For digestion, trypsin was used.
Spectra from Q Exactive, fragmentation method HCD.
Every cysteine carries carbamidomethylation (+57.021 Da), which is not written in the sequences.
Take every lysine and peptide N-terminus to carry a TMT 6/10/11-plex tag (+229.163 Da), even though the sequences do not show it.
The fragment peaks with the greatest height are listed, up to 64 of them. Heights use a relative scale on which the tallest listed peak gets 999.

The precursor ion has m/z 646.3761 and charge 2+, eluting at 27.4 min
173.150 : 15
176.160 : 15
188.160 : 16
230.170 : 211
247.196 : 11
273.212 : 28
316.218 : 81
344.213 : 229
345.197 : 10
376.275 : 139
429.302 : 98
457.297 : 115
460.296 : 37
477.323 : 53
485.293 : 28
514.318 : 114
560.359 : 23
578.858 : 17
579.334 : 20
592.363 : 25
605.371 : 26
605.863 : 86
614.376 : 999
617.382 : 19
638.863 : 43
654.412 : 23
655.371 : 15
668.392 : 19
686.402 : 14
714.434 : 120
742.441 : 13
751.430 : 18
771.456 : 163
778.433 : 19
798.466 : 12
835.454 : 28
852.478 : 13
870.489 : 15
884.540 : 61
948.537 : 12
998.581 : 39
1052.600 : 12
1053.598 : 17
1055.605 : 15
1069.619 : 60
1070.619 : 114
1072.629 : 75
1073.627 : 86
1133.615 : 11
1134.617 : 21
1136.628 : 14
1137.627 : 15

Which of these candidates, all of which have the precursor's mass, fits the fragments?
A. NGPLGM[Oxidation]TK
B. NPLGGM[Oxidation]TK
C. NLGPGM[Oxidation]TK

Which one? C, NLGPGM[Oxidation]TK.

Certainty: secure
Ions assigned:
| m/z | ion |
|---|---|
| 376.275 | y1 |
| 477.323 | y2 |
| 778.433 | y5 |
| 835.454 | y6 |
| 948.537 | y7 |
| 344.213 | b1 |
| 457.297 | b2 |
| 514.318 | b3 |
| 668.392 | b5 |
| 460.296 | y2-NH3 |
| 560.359 | y3-CH4SO |
| 617.382 | y4-CH4SO |
| 714.434 | y5-CH4SO |
| 771.456 | y6-CH4SO |
| 884.540 | y7-CH4SO |
| 751.430 | b6-CH4SO |
| 852.478 | b7-CH4SO |
| 316.218 | a1 |
| 429.302 | a2 |
| 614.376 | precursor-CH4SO^2 |
| 230.170 | cleaved tag |